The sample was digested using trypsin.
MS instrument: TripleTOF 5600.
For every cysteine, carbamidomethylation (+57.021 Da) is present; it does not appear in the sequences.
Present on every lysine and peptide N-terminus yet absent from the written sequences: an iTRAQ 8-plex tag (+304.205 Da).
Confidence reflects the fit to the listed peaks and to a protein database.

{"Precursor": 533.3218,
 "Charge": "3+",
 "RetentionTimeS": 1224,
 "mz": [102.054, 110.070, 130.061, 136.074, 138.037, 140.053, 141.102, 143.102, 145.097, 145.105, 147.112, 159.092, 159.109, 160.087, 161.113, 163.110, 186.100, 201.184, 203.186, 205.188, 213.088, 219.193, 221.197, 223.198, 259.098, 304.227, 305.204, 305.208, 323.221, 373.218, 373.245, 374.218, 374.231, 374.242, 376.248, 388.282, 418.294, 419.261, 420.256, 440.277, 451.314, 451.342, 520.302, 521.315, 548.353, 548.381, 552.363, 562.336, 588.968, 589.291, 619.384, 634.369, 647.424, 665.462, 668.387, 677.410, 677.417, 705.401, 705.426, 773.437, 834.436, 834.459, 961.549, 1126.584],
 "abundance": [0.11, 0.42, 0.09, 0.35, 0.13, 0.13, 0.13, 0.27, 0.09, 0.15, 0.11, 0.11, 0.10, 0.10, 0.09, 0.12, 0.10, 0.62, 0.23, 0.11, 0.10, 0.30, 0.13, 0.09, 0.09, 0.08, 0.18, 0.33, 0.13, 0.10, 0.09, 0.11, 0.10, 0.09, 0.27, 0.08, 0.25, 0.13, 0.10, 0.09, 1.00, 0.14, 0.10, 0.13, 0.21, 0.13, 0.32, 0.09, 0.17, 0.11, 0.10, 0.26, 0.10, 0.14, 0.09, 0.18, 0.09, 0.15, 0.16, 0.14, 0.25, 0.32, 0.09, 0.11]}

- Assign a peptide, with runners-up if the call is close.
  LSEAEVLTK
Certainty: near certain

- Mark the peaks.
  102.05 -> E immonium, 418.29 -> b1, 451.31 -> y1, 552.36 -> y2, 634.37 -> b3, 665.46 -> y3, 677.41 -> a4, 705.40 -> b4, 834.46 -> b5

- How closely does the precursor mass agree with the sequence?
  We calculate m/z 533.3255, so the error is -7.0 ppm.

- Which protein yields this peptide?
  protein disulfide-isomerase (Ahy_A07g037335, A0A444Y916), residues 71 to 79.

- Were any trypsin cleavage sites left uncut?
  None were missed.

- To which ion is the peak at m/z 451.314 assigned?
  Ion: y1. m/z: 451.314. Corresponds to the last residue (K), charge 1+.